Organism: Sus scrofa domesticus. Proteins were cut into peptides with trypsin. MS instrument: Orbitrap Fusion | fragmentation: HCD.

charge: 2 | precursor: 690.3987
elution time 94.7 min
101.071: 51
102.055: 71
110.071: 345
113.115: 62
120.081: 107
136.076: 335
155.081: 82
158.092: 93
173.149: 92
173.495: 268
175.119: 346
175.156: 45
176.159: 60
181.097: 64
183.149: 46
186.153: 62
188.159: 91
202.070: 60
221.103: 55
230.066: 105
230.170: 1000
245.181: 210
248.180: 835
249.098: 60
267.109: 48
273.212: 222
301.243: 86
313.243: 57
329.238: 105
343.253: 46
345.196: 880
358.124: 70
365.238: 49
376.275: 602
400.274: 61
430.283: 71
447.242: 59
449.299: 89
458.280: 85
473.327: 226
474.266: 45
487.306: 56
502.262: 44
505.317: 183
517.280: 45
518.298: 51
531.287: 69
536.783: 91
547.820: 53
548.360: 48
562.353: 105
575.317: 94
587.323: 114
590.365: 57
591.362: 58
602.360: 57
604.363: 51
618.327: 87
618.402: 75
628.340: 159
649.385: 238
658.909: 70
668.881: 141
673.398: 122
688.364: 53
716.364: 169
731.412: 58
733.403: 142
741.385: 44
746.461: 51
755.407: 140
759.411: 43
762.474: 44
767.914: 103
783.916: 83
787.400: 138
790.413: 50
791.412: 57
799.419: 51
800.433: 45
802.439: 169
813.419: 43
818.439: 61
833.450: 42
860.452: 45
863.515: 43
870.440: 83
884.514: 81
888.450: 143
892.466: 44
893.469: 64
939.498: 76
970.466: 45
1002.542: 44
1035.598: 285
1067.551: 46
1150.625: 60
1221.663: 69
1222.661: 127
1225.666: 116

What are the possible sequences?
(tmt)-N(deam)TATISWK(tmt)
Probability correct: 99%
Other contenders: none found

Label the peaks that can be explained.
376.275  y1
562.353  y2
649.385  y3
762.474  y4
863.515  y5
1035.598  y7
345.196  b1
517.280  b3
618.327  b4
731.412  b5
818.439  b6
800.433  b6-18
230.170  tag ion

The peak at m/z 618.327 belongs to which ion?
Ion b4 is the peak at m/z 618.327: the first 4 residues (NTAT), charge 1+.